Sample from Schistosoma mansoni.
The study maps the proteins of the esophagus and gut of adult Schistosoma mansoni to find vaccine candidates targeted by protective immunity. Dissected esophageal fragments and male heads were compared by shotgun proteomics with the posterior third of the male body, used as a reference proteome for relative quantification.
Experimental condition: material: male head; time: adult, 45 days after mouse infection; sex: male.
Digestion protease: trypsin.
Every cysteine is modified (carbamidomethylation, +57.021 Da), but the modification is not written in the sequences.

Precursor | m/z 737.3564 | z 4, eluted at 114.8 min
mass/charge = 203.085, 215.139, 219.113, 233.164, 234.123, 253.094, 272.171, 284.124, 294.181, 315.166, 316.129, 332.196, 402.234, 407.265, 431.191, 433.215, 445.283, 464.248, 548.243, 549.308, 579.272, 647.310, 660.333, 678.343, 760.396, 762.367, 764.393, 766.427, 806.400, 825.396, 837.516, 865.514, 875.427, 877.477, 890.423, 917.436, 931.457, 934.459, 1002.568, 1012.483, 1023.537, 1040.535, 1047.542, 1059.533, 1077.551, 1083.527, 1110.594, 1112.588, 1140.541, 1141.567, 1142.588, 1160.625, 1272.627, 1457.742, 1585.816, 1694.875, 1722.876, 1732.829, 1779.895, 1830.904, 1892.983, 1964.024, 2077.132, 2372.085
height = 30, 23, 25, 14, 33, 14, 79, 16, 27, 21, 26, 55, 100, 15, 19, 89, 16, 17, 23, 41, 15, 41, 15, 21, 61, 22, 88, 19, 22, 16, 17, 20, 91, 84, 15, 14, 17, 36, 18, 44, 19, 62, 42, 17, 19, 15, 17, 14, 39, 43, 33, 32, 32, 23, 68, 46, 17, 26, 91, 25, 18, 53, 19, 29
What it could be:
1) SLNFLCDQHVHLENVGAHDIVDGNSR [highly likely, 90%]
Modifications: only the fixed ones
Formula: C124H192N40O42S
Calculated monoisotopic mass: 2945.3839 Da
Share of listed intensity explained: 22%
Bonds covered: 11 of 25
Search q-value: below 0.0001
Source protein: Spectrin beta chain (A0A3Q0KNV9)
Species: Schistosoma mansoni
Order not fixed by the main ion series: S1-N3, F4-L5, C6-V10, H11-V15, G23-R26
Labelled peaks:
b3 315.166
y4 433.215
y5 548.243
y6 647.310
y7 760.396
y8 875.427
y9 1012.483
y10 1083.527
y11 1140.541
y16 1732.829
y21 2372.085